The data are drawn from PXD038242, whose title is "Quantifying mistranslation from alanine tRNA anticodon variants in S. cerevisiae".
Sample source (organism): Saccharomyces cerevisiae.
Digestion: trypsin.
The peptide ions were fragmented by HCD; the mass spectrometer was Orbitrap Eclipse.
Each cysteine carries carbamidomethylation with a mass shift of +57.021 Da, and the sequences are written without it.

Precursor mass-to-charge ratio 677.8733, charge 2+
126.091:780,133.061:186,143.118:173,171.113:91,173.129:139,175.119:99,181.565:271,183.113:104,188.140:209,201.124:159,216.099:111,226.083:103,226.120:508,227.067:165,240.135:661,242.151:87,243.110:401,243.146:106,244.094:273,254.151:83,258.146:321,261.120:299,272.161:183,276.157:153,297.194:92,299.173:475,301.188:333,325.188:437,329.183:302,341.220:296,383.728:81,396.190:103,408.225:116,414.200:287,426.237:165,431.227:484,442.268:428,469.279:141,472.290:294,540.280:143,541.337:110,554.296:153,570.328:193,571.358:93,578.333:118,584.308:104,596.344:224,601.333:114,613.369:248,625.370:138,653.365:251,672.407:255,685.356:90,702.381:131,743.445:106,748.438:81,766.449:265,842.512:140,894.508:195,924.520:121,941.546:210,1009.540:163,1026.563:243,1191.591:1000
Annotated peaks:
- y1, 133.061
- y2, 261.120
- y3, 431.227
- y4, 601.333
- y5, 702.381
- y8, 1026.563
- b2, 201.124
- b3, 258.146
- b4, 329.183
- b5, 426.237
- b6, 554.296
- b7, 653.365
- b9, 924.520
- y2-18, 243.110
- y2-17, 244.094
- y3-17, 414.200
- y4-17, 584.308
- y5-17, 685.356
- y8-17, 1009.540
- b2-18, 183.113
- b3-18, 240.135
- b5-18, 408.225
- a2, 173.129
- a4, 301.188
- a7, 625.370
- SGA internal, 216.099
- GAP internal, 226.120
- PQV internal, 325.188
- TK[Acetyl]K[Acetyl] internal, 442.268
- K[Acetyl]K[Acetyl]Q internal, 469.279
- VTK[Acetyl]K[Acetyl] internal, 541.337
- TK[Acetyl]K[Acetyl]Q internal, 570.328
- PQVTK[Acetyl] internal, 596.344
- PQVTK[Acetyl]K[Acetyl] internal, 766.449
- Imm-K(ac)-17, 126.091
- Imm-K(ac), 143.118
Peptide: LSGAPQVTK[Acetyl]K[Acetyl]QN 0.90
PTMs: acetylation on K9 and acetylation on K10
Theoretical neutral mass: 1353.7252 Da
Precursor error: +5.0 ppm
Bonds covered: 10 of 11
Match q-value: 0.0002
From protein: Pore membrane protein of 33 kDa (POM33, Q12164)
Organism: Saccharomyces cerevisiae
Observed mass: 1353.732 Da
Order not fixed by the main ion series: L1-S2